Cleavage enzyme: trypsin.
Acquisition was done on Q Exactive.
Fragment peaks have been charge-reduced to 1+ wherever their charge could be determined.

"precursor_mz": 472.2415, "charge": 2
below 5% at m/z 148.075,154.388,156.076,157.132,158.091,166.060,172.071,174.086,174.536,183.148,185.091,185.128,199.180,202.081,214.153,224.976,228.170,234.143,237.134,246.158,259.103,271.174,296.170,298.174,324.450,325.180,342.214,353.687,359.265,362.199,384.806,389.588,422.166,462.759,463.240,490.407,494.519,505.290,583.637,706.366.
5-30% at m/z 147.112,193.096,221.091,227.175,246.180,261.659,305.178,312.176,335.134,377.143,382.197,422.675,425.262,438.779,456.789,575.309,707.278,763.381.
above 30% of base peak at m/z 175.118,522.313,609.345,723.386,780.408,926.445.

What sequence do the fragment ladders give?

The precursor is at m/z 472.2415, its charge is 2+, and its neutral mass is 942.468 Da.

y series, reading in from the C-terminus, initial value water plus a proton (19.018):
y1 175.118: +156.100 = R
y2 312.176: +137.058 = H
y3 425.262: +113.086 = L/I
y4 522.313: +97.051 = P
y5 609.345: +87.032 = S
y6 723.386: +114.041 = N
y7 780.408: +57.022 = G
Interval from the last y ion to the full peptide (MH+): 163.07 = Y

Reading the b ions from the N-terminus, with a proton (1.007) as the start:
b2 221.091: +220.084 = tentatively G + Y, order unknown
b3 335.134: +114.043 = N
b4 422.166: +87.032 = S

We match the spectrum to YGNSPLHR, calculated mass 942.467 Da. The ladders do not distinguish L from I.

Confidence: confident
Fragment annotation:
780.41: y7
522.31: y4
175.12: y1
609.35: y5
723.39: y6
221.09: b2
763.38: y7-17
312.18: y2
335.13: b3
193.10: a2
261.66: y4^2
425.26: y3
382.20: y7-17^2
305.18: y5^2
362.20: y6^2
422.17: b4
463.24: precursor-18^2
185.09: int(SP)
259.10: int(GNS)
706.37: y6-17
353.69: y6-17^2
505.29: y4-17
172.07: int(GN)
298.17: int(SPL)
202.08: int(NS)
296.17: y5-18^2
158.09: y1-17
174.09: int(NS-28)